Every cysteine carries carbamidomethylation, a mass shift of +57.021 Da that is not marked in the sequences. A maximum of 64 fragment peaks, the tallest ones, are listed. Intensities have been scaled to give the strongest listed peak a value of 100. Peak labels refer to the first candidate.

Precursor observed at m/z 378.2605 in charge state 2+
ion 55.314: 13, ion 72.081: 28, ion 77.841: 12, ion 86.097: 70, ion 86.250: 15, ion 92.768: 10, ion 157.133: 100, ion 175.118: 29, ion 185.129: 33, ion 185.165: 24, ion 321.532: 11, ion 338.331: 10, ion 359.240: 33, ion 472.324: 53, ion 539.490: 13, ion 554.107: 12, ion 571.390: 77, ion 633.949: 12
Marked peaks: {"72.08": "imm V", "86.10": "imm L/I", "157.13": "a(2)", "175.12": "y(1)", "185.13": "b(2)", "359.24": "y(3)", "472.32": "y(4)", "571.39": "y(5)"}
Ranking:
* AIVLAIR (fairly high)
Chemical formula: C35H66N10O8; Calculated mass: 754.5065 Da; Mass error: -0.1 ppm; Share of listed intensity explained: 76%; Precursor neutral mass: 754.506 Da

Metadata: Biological source: Aspergillus brasiliensis CBS 101740. The sample: strain: CBS 101740; material: conidia; treatment: pulsed light; dose: 1.24 J/cm2. Digestion protease: trypsin. The measurements were made on Q Exactive HF.